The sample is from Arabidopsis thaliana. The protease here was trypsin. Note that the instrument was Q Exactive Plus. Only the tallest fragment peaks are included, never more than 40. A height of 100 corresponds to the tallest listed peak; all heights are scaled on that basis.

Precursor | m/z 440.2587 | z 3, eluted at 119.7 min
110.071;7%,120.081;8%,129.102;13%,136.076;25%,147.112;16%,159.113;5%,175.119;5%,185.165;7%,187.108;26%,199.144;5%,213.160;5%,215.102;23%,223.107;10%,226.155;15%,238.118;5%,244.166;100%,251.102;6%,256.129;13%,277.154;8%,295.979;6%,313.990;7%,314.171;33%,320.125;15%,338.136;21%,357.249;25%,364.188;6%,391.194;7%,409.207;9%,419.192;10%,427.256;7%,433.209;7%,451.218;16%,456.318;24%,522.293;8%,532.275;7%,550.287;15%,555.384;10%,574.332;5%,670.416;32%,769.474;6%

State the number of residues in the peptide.
12 residues long.

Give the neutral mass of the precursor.
That works out to 1317.754 Da: (m/z − 1.00728) × 3.

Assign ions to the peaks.
147.112 [y1] | 244.166 [y2] | 357.249 [y3] | 456.318 [y4] | 555.384 [y5] | 670.416 [y6] | 769.474 [y7] | 187.108 [b2] | 550.287 [b5] | 129.102 [y1-H2O] | 226.155 [y2-H2O] | 256.129 [b3-H2O] | 419.192 [b4-H2O] | 532.275 [b5-H2O] | 159.113 [a2] | 522.293 [a5] | 185.165 [int(LV-CO)] | 199.144 [int(VV)] | 213.160 [int(LV)] | 215.102 [int(VD)] | 223.107 [int(SY-CO)] | 251.102 [int(SY)] | 277.154 [int(YL)] | 314.171 [int(VDV)] | 320.125 [int(SSY-H2O)] | 338.136 [int(SSY)] | 364.188 [int(SYL)] | 427.256 [int(LVDV)] | 451.218 [int(SSYL)] | 136.076 [Y immonium]

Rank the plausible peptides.
* VSSYLVDVVLPK	very high

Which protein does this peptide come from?
Clustered mitochondria protein (FMT, F4J5S1), residues 793 to 804; the same sequence is also encoded elsewhere (other genes: 5).

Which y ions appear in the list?
y1, y2, y3, y4, y5, y6 and y7.

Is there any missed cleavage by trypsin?
No.

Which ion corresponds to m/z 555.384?
The ion y5 gives the peak at m/z 555.384; it corresponds to the last 5 residues (VVLPK), charge 1+.